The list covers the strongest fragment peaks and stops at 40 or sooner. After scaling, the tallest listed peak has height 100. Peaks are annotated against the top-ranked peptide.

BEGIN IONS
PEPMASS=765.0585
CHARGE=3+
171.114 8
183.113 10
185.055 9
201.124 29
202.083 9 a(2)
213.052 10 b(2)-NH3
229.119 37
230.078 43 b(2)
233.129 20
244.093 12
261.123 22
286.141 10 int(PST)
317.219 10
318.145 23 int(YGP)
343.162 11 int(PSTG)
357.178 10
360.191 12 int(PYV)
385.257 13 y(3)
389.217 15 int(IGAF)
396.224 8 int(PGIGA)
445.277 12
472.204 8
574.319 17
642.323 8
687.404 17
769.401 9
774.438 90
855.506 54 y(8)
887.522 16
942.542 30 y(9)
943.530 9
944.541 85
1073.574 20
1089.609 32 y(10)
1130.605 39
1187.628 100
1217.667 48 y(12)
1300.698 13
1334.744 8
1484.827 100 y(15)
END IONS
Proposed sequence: DNYGPYVPGIGAFSPSTGKPIR (very likely, 90%)
Modified residues: none | Chemical formula: C105H157N27O31 | Mass error: -0.1 ppm | Share of listed intensity explained: 40% | Bond coverage: 7 of 21 | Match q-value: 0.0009 | From protein: Ornithine aminotransferase (BJF96_g1823, A0A2J8F4Y4) | Position in protein: 179-200 | Protein's organism: Verticillium dahliae | Order not shown by the fragments: D1-N2, Y3-V7, P8-I10, G11-A12, P15-K19, P20-R22

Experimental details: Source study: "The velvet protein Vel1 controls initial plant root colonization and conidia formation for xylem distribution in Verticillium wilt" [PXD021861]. The biological material was derived from Verticillium dahliae JR2. The sample: strain: JR2; material: mycelium; medium: potato dextrose medium; time: 72 h growth; extract: GFP-Trap affinity pull-down. The digestion used trypsin. Instrument = Q Exactive HF. Processing: isotope clusters collapsed and converted to charge 1; other peaks left as measured.